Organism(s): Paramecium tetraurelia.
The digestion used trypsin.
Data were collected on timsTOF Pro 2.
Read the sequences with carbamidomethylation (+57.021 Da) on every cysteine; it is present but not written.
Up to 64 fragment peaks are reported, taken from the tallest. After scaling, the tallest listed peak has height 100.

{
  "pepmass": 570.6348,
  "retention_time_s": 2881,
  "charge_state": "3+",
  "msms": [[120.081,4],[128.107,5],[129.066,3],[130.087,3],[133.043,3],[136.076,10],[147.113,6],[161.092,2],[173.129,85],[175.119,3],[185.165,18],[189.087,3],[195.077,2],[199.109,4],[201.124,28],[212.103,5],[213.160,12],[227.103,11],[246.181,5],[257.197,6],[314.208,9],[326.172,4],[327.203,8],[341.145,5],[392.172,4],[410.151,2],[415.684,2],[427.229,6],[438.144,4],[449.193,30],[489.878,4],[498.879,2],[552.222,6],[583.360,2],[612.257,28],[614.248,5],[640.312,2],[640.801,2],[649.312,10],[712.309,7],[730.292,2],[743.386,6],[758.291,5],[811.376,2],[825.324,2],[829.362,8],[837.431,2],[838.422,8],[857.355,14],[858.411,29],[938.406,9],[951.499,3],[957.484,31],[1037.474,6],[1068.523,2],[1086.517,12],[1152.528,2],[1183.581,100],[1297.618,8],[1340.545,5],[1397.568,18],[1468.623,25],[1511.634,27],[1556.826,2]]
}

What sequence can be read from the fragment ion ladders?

A precursor at m/z 570.6348 with charge 3+ means a neutral mass of 1708.883 Da.

We read the y series from the C-terminus, starting from water plus a proton (19.018):
y1 147.113: +128.095 = K
y2 246.181: +99.068 = V
y 583.360: +337.179 = an unread stretch
y 743.386: +160.026 = C(+57.02)
y 858.411: +115.025 = D
y 957.484: +99.073 = V
y 1086.517: +129.033 = E
y 1183.581: +97.064 = P
y 1297.618: +114.037 = N
What is left from the last y ion to MH+: 412.27 = an unread stretch

b series, N-terminal residue first, counted from a proton (1.007):
b2 201.124: +200.117 = possibly L/I + S, or T + V
b3 314.208: +113.084 = L/I

From b 314.208, y 1297.618 and the neutral mass: 99.07 = V

Partial sequence: [200.117 Da]LVNPEVDC[337.179 Da]VK. L = Leu or Ile.

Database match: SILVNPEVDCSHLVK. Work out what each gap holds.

200.117: SI, 200.116 by calculation
337.179: SHL, 337.175 by calculation
Its calculated mass is 1708.882 Da, and the precursor gives 1708.883.

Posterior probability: 0.99
What each peak is: 1183.581 [y(10)], 173.129 [a(2)], 957.484 [y(8)], 858.411 [y(7)], 201.124 [b(2)], 185.165 [int LV-28], 213.160 [int LV], 1086.517 [y(9)], 227.103 [int PE], 649.312 [y(11)^2], 314.208 [b(3)], 1297.618 [y(11)], 327.203 [int LVN], 147.113 [y(1)], 743.386 [y(6)], 212.103 [int NP], 246.181 [y(2)], 341.145 [int NPE], 199.109 [int PE-28], 326.172 [int PEV], 133.043 [imm C(cam)], 130.087 [y(1)-17], 640.801 [y(11)-17^2], 583.360 [y(5)], 640.312 [y(11)-18^2], 1068.523 [y(9)-18]